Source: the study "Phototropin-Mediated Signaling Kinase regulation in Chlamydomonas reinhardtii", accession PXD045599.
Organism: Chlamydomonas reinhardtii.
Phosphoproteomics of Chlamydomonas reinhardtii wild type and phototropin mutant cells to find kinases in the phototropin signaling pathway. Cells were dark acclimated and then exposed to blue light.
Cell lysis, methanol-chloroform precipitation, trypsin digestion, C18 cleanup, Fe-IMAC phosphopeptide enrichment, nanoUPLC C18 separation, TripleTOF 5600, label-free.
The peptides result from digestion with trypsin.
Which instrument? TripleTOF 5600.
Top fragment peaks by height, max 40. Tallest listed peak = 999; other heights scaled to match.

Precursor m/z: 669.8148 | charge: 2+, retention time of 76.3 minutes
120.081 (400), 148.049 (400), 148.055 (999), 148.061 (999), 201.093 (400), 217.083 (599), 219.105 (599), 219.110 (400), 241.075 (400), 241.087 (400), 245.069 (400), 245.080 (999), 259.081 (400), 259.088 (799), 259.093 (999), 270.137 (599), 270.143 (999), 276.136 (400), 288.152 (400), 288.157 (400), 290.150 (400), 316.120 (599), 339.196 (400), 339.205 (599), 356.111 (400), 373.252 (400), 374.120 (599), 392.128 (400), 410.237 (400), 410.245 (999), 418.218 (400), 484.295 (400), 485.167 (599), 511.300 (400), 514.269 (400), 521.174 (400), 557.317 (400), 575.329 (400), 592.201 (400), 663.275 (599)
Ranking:
1) TSVLGAFAAEDEE - 90%
Molecular formula: C57H87N13O24; Mass error: +12.2 ppm; Share of listed intensity explained: 28%; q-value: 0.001; Protein match: protein disulfide-isomerase (CHLRE_01g033550v5, A8HQT1); Species: Chlamydomonas reinhardtii; Residues whose order the peaks leave open: T1-V3, L4-A9, D11-E12
Ion assignments:
| m/z | ion |
|---|---|
| 148.06 | y1 |
| 259.09 | y2-H2O |
| 270.14 | b3-H2O |
| 374.12 | y3-H2O |
| 120.08 | F immonium |
| 276.14 | int GAF |
| 288.16 | b3 |
| 290.15 | int AFA |
| 392.13 | y3 |
| 521.17 | y4 |